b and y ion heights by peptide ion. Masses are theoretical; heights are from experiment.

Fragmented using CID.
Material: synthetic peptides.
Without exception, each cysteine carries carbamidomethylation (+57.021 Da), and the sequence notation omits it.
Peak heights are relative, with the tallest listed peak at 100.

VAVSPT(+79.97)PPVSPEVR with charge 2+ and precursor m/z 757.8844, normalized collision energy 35
270.181	3	b3+
274.187	5	y2+
357.213	8	b4+
392.222	4	y7++
403.230	2	y3+
440.748	9	y8++
454.266	5	b5+
500.283	18	y4+
531.255	13	y9++
579.781	54	y10++
587.315	18	y5+
623.297	41	y11++
635.280	9	b6+
672.832	11	y12++
686.383	3	y6+
708.350	100	y13++
732.333	2	b7+
783.436	4	y7+
880.489	50	y8+
928.454	7	b9+
1015.486	3	b10+
1061.503	3	y9+
1158.555	21	y10+
1241.581	2	b12+
1245.588	4	y11+
1340.650	4	b13+

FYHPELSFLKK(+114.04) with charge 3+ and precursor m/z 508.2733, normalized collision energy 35
261.156	6	y1+
311.139	3	b2+
325.205	5	y4++
337.650	2	b5++
368.721	3	y5++
389.251	8	y2+
394.192	6	b6++
425.263	1	y6++
437.708	11	b7++
448.198	8	b3+
489.785	100	y7++
502.335	6	y3+
538.311	9	y8++
567.785	3	b9++
606.840	8	y9++
649.403	9	y4+
674.293	3	b5+
688.372	2	y10++
736.435	4	y5+
787.377	6	b6+
874.409	5	b7+
1021.478	2	b8+
1134.562	1	b9+

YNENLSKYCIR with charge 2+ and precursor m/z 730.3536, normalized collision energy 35
278.114	10	b2+
288.203	2	y2+
370.200	2	y5++
407.156	7	b3+
413.716	9	y6++
425.209	1	b7++
448.234	3	y3+
470.258	3	y7++
521.199	7	b4+
527.279	11	y8++
591.800	29	y9++
611.297	6	y4+
634.283	15	b5+
643.298	2	b10++
648.822	22	y10++
721.315	39	b6+
739.392	28	y5+
826.424	100	y6+
849.410	2	b7+
939.508	31	y7+
1053.551	32	y8+
1182.594	19	y9+
1296.636	2	y10+

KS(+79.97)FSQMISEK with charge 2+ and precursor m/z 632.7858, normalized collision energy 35
276.155	15	y2+
296.101	5	b2+
304.160	2	y5++
329.633	10	b5++
363.187	100	y3+
368.189	1	y6++
395.154	9	b6++
411.705	10	y7++
443.169	19	b3+
451.696	7	b7++
476.271	33	y4+
485.239	6	y8++
495.212	11	b8++
530.201	32	b4+
559.733	26	b9++
568.738	70	y9++
607.312	52	y5+
658.260	6	b5+
735.371	43	y6+
789.300	10	b6+
822.403	12	y7+
902.384	84	b7+
969.471	2	y8+
989.416	15	b8+
1118.459	37	b9+
1136.469	42	y9+

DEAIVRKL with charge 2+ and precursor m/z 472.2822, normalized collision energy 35
245.077	63	b2+
258.187	2	y4++
260.197	7	y2+
314.729	5	y5++
316.114	68	b3+
350.247	87	y6++
406.735	5	b7++
414.769	79	y7++
416.298	82	y3+
429.198	19	b4+
515.366	100	y4+
528.266	2	b5+
628.450	51	y5+
684.367	11	b6+
699.488	60	y6+
812.462	6	b7+

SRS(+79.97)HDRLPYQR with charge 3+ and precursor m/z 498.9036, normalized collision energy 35
410.167	2	b6++
416.743	5	y6++
466.241	100	y3+
474.257	2	y7++
542.786	2	y8++
563.294	2	y4+

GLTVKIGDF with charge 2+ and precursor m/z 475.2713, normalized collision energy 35
166.086	9	y1+
171.113	18	b2+
272.160	24	b3+
281.113	5	y2+
335.218	1	b7++
338.135	4	y3+
339.695	4	y6++
371.229	15	b4+
390.219	74	y7++
446.761	39	y8++
451.219	21	y4+
499.324	4	b5+
579.314	37	y5+
612.408	12	b6+
669.429	9	b7+
678.382	35	y6+
779.430	100	y7+
784.456	14	b8+

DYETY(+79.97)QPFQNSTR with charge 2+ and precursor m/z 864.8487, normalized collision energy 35
279.098	3	b2+
363.199	4	y3+
408.140	6	b3+
477.242	13	y4+
509.188	4	b4+
605.300	14	y5+
661.282	9	y10++
725.804	11	y11++
752.369	16	y6+
807.335	3	y12++
849.421	100	y7+
880.276	20	b6+
977.480	46	y8+
1124.397	9	b8+
1220.510	12	y9+
1252.456	9	b9+
1321.557	15	y10+
1366.499	4	b10+
1453.531	1	b11+

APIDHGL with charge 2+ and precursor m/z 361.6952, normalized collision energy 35
169.097	9	b2+
189.123	2	y2+
277.650	6	y5++
282.181	3	b3+
296.148	2	b6++
326.182	100	y3+
441.209	9	y4+
534.267	3	b5+
554.293	32	y5+
591.289	1	b6+
651.346	6	y6+